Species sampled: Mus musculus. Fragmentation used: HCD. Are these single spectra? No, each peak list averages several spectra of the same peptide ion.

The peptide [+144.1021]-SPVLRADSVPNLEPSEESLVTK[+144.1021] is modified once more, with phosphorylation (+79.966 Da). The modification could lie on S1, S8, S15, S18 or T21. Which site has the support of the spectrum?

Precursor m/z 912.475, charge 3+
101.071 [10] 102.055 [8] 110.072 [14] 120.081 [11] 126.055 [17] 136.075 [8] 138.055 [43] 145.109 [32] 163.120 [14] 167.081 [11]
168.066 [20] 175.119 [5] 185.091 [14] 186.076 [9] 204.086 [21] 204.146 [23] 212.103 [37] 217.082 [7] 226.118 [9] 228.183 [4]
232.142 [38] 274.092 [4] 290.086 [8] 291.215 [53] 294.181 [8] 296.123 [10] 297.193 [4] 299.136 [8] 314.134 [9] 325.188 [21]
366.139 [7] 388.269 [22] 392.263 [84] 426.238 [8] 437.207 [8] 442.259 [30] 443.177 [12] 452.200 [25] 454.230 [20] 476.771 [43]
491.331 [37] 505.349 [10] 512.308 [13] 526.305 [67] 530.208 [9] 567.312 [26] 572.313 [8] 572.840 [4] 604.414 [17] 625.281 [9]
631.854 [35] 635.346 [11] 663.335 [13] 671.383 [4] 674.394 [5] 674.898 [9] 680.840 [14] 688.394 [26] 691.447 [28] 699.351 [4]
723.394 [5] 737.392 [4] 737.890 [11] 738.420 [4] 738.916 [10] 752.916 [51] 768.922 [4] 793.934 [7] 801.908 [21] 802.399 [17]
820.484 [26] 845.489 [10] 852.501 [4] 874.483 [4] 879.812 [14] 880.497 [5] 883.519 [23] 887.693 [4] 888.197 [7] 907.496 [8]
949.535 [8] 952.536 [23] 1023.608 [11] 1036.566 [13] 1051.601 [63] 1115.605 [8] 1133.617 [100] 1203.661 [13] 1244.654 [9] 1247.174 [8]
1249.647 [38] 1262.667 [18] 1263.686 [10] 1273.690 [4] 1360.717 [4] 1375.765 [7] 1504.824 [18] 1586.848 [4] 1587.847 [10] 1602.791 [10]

S8 fits b1 at 232.142, b7(2+) at 442.259 and b7 at 883.519; the alternative, S1, fails to. Evidence: y9(2+) at 567.312, b11(2+) at 680.840 and y9 at 1133.617. Fits S8. Does not fit S15. The signal assigned to y9(2+) at 567.312, y5 at 691.447 and y9 at 1133.617 is compatible with S8 and not with S18. S8 carries the modification: [+144.1021]-SPVLRADS[+79.9663]VPNLEPSEESLVTK[+144.1021].

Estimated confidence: 99%
Identified fragments:
m/z 102.055: E immonium
m/z 145.109: cleaved tag
m/z 167.081: PS-H2O internal
m/z 185.091: PS internal
m/z 204.146: a1
m/z 212.103: PN internal
m/z 217.082: SE internal
m/z 232.142: b1
m/z 291.215: y1
m/z 296.123: EPS-H2O internal
m/z 314.134: EPS internal
m/z 325.188: PNL internal
m/z 392.263: y2
m/z 442.259: b7(2+)
m/z 443.177: EPSE internal
m/z 454.230: PNLE internal
m/z 476.771: b8-H3PO4(2+)
m/z 491.331: y3
m/z 526.305: b9-H3PO4(2+)
m/z 530.208: PSEES internal
m/z 567.312: y9(2+)
m/z 604.414: y4
m/z 680.840: b11(2+)
m/z 691.447: y5
m/z 737.392: b12(2+)
m/z 752.916: b13-H3PO4(2+)
m/z 793.934: y13(2+)
m/z 801.908: b13(2+)
m/z 802.399: b13(2+) isotope
m/z 820.484: y6
m/z 879.812: precursor-H3PO4(3+)
m/z 883.519: b7
m/z 949.535: y7
m/z 952.536: b8-H3PO4
m/z 1036.566: y8
m/z 1051.601: b9-H3PO4
m/z 1115.605: y9-H2O
m/z 1133.617: y9
m/z 1203.661: y21-H3PO4(2+)
m/z 1244.654: y10-H2O
m/z 1262.667: y10
m/z 1263.686: y10 isotope
m/z 1375.765: y11
m/z 1504.824: b13-H3PO4
m/z 1586.848: y13
m/z 1602.791: b13